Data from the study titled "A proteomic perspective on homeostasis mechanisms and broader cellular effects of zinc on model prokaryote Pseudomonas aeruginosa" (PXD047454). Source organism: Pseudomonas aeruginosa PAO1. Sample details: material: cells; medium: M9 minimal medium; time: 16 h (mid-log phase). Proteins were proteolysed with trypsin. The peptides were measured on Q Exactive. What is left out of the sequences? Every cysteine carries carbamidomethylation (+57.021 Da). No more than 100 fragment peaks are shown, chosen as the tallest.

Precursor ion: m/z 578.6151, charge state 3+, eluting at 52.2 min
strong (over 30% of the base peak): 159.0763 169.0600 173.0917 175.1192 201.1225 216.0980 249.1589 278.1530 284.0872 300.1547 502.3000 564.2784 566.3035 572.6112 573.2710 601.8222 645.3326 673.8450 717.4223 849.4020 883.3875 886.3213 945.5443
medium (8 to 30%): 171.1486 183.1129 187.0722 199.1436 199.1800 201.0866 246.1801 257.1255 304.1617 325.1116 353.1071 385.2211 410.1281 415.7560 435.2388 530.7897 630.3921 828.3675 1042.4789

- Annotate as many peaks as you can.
    246.1801 y2 +VK
  502.3000 y6
  630.3921 y7 +K
  717.4223 y8 +S
  415.7560 y9++ +L
  945.5443 y10 +D
  530.7897 y11++ +D
  566.3035 y12++ +A
  601.8222 y13++ +A
  645.3326 y14++ +S
  673.8450 y15++ +G
  169.0600 b2-NH3
  284.0872 b3-NH3
  886.3213 b10-H2O
  572.6112 parent-H2O+++
  159.0763 internal-SA
  183.1129 internal-LS-H2O
  187.0722 internal-AD
  201.1225 internal-LS
  216.0980 internal-GSA
  257.1255 internal-GGAA

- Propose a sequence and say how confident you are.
  QGDSGSAADDLSKGGAAVK
Estimated confidence: almost certain

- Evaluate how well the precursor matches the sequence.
  theoretical_mz=578.6149; error=+0.4 ppm.

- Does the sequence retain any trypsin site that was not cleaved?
  Uncut after K13; total 1.

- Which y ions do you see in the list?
  y2, y6, y7, y8, y9, y10, y11, y12, y13, y14 and y15.